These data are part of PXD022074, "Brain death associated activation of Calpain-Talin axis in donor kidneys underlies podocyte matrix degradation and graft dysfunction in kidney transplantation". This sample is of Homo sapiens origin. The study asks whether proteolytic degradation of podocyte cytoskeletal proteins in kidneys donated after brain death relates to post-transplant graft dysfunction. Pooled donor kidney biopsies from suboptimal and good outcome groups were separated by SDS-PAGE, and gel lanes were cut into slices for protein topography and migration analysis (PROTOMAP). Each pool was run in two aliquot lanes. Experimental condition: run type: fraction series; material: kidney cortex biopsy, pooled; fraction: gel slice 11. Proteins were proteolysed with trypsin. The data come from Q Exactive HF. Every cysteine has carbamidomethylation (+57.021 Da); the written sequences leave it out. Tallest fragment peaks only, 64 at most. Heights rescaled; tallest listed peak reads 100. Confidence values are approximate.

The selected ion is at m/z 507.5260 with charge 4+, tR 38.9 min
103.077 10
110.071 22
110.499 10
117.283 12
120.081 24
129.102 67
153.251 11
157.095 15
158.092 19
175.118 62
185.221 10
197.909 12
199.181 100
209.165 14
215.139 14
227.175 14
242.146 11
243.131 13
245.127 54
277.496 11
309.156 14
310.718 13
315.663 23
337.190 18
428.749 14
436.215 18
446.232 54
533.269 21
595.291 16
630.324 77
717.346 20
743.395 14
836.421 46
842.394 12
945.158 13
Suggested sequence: LLEGEEERLKLSPSPSSR
Estimated probability: 90%
Cleavages seen: 8 of 17
Precursor neutral mass: 2026.075 Da
Order not fixed by the main ion series: G4-E5, E6-L11, P15-S17
Explained peaks: 158.092 is y(1)-NH3+, 175.118 is y(1)+, 199.181 is a(2)+, 209.165 is b(2)-H2O+, 215.139 is LE-CO internal, 227.175 is b(2)+, 243.131 is LE internal, 245.127 is y(2)-NH3+, 315.663 is y(6)++, 446.232 is y(4)+, 533.269 is y(5)+, 630.324 is y(6)+, 717.346 is y(7)+, 743.395 is y(13)++, 836.421 is y(15)++